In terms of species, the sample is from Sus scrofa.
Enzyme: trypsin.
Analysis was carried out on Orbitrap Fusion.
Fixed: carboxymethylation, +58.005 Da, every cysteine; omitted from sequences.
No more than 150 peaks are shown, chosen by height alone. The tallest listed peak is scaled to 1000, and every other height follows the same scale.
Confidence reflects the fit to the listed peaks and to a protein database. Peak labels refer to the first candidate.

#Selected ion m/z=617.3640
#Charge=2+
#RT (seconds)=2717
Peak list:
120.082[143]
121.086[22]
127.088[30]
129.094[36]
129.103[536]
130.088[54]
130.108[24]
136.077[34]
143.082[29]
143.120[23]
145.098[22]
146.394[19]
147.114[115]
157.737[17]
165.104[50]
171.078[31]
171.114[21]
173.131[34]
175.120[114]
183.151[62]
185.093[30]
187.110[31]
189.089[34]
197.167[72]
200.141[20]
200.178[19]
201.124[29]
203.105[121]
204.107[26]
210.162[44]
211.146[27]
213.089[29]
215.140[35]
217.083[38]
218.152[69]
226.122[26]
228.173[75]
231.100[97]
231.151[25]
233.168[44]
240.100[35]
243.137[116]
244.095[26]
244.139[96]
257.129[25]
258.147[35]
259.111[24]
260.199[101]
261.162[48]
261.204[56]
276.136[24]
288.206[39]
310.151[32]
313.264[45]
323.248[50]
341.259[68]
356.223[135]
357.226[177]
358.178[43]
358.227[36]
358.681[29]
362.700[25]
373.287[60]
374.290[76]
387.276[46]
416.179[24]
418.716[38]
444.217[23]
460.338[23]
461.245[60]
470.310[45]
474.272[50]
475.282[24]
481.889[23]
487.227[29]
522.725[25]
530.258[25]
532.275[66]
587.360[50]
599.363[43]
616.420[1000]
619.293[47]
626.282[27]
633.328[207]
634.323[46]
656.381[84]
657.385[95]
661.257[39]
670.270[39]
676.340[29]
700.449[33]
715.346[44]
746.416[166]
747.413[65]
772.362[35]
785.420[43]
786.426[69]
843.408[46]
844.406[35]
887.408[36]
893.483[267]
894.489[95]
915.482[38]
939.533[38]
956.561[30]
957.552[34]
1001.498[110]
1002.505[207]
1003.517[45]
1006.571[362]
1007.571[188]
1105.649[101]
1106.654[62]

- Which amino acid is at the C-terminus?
  The residue is lysine (K).

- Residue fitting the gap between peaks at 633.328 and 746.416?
  The gap is 113.088, which matches leucine or isoleucine (L/I), residue mass 113.084.

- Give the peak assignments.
  147.114  y1 +K
218.152  y2 +A
461.245  y4 +NE
532.275  y5 +A
633.328  y6 +T
746.416  y7 +I
893.483  y8 +F
1006.571  y9 +I
1105.649  y10 +V
228.173  b2 +KV
341.259  b3 +I
129.103  y1-H2O
130.088  y1-NH3
200.141  y2-H2O
201.124  y2-NH3
444.217  y4-NH3
210.162  b2-H2O
211.146  b2-NH3
323.248  b3-H2O
200.178  a2
313.264  a3
416.179  int TANE
120.082  immonium F
121.086  immonium F isotope
130.108  y1-H2O isotope
747.413  y7 isotope
894.489  y8 isotope
1007.571  y9 isotope
1106.654  y10 isotope

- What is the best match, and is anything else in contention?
  KVIFITANEAK (very strong)

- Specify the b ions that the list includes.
  b2 and b3.

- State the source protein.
  Alpha-2-macroglobulin (A2M, A0A8D1JCS4), residues 430 to 440; it is shared, with other genes numbering 11.